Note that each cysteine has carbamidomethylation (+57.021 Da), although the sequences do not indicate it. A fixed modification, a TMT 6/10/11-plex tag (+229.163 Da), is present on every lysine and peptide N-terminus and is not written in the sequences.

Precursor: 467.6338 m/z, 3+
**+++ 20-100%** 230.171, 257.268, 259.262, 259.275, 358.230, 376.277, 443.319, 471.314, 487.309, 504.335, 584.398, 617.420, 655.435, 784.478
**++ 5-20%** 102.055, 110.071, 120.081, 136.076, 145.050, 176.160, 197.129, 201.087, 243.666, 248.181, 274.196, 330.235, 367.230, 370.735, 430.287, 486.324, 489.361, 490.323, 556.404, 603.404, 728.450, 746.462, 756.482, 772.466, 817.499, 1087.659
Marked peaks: y1+ +K = 376.277 | y2+ +Q = 504.335 | y3+ +L = 617.420 | y4+ +E = 746.462 | y5+ +A = 817.499 | b1+ +Q = 358.230 | b2+ +I = 471.314 | b3+ +I = 584.398 | b4+ +A = 655.435 | b5+ +E = 784.478 | y2-H2O+ = 486.324 | y2-NH3+ = 487.309 | y4-H2O+ = 728.450 | a1+ = 330.235 | a2+ = 443.319 | a3+ = 556.404 | a5+ = 756.482 | AE internal = 201.087 | imm E = 102.055 | tag ion = 230.171
Best match: QIIAELQK
Confidence: 99%
Mods: only the fixed ones; Explained intensity: 69%; Backbone bonds with an ion: 7 of 7; Protein match: Uncharacterized protein YyaL (yyaL, P37512); Species: Bacillus subtilis; Observed mass: 1399.880 Da; Order not fixed by the main ion series: none

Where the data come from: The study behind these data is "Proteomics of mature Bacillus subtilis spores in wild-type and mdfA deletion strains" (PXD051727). The sample was taken from Bacillus subtilis PY79. Sample details: strain: PY79; material: mature spores; extract: high pH reversed-phase peptide fraction; fraction: 5. The digest was prepared with trypsin. What were the spectra measured on? Orbitrap Fusion.